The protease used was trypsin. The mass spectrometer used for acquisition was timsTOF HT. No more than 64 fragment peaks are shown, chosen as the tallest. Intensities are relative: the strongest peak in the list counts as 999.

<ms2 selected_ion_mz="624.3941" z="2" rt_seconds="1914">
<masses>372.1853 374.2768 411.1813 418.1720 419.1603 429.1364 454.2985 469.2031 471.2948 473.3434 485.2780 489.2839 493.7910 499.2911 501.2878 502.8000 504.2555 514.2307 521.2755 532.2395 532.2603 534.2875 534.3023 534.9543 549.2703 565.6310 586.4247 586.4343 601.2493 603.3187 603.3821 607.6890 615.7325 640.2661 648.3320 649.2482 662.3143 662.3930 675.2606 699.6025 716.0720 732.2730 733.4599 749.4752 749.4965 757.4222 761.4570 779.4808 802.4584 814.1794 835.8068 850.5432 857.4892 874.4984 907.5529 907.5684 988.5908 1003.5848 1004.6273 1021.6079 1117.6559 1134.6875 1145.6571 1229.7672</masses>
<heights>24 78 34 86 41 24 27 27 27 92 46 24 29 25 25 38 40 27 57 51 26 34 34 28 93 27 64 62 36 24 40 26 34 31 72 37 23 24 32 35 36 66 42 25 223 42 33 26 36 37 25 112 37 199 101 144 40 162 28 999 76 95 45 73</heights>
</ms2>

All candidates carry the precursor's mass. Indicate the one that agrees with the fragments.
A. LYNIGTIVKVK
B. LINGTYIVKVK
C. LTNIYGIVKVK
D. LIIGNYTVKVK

The answer is B, LINGTYIVKVK.

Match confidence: secure, 99%
Assigned peaks:
- y3+, 374.2768
- y4+, 473.3434
- y5+, 586.4247
- y6+, 749.4965
- y7+, 850.5432
- y8+, 907.5684
- y9+, 1021.6079
- y10+, 1134.6875
- b5+, 499.2911
- b8+, 874.4984
- y9-H2O+, 1003.5848
- y9-NH3++, 502.8000
- y10-NH3+, 1117.6559
- b7-H2O+, 757.4222
- b8-NH3+, 857.4892
- a5+, 471.2948